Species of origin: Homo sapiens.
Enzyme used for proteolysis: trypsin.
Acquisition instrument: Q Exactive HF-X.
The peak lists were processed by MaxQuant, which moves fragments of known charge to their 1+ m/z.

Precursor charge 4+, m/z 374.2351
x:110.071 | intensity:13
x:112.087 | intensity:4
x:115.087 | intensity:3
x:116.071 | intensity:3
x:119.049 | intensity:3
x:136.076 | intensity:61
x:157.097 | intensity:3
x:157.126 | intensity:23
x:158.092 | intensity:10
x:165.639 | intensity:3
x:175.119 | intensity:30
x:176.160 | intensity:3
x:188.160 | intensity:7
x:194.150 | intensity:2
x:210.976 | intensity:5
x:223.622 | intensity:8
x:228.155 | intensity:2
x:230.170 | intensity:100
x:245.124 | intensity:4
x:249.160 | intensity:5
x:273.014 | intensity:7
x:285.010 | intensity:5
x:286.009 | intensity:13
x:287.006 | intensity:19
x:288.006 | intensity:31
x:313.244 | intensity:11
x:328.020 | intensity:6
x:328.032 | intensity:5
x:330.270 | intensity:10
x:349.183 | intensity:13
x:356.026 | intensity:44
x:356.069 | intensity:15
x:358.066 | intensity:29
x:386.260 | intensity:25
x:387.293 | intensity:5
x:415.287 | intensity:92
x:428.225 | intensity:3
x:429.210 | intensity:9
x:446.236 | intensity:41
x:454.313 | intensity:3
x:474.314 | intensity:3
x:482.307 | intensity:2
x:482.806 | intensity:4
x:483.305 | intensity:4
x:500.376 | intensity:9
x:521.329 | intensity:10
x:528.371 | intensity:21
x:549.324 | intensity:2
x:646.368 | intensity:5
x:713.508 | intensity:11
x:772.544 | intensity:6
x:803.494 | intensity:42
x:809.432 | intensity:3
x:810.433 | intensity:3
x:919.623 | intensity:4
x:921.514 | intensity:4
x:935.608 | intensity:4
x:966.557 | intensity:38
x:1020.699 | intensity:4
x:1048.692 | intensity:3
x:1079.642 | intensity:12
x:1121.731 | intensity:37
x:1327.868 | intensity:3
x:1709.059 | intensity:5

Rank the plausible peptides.
GK(+229.16)IYK(+229.16)PSSR, secure, 99%

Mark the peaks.
mz,ion
112.087,Imm-R-17
136.076,Imm-Y
158.092,y1-17
175.119,y1
223.622,y4^2+
230.170,whole tag
245.124,y2-17
349.183,y3
387.293,a2
415.287,b2
428.225,y4-18
429.210,y4-17
446.236,y4
500.376,a3
521.329,internal YK(+229.16)
528.371,b3
803.494,y5
966.557,y6
1020.699,a5
1048.692,b5
1079.642,y7

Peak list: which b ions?
b2, b3 and b5.

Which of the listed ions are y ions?
y1, y3, y4, y5, y6 and y7.

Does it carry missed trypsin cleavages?
1, namely after K2.

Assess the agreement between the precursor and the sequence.
From the calculated m/z, 374.2356, an error of -1.2 ppm follows.